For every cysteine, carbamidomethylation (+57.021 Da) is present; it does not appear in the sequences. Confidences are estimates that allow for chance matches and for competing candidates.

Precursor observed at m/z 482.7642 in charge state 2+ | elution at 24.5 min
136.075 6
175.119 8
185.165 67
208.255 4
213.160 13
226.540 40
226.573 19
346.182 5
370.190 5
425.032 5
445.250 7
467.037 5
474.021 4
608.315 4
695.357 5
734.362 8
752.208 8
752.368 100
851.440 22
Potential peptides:
1. IVGSYVGNR | 99%
Chemical formula: C42H69N13O13
Calculated monoisotopic mass: 963.5138 Da
Error: +0.1 ppm
Bonds covered: 6 of 8
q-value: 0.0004
Organism: Saccharomyces cerevisiae
Observed mass: 963.514 Da
Peptide ends: one end was not made by the enzyme
Explained peaks: {"136.08": "imm(Y)", "175.12": "y(1)", "185.17": "a(2)", "213.16": "b(2)", "346.18": "y(3)", "445.25": "y(4)", "608.32": "y(5)", "734.36": "y(7)-H2O", "752.37": "y(7)", "851.44": "y(8)"}

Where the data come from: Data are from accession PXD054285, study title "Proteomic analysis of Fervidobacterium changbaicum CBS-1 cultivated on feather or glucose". Species of origin: Fervidobacterium changbaicum. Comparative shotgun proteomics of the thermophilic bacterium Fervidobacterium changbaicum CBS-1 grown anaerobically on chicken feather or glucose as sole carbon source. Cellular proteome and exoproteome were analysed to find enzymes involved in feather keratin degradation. The sample: strain: CBS-1; genome: CP026721. The peptides come from proteins digested with trypsin. Acquisition instrument: Orbitrap Exploris 480.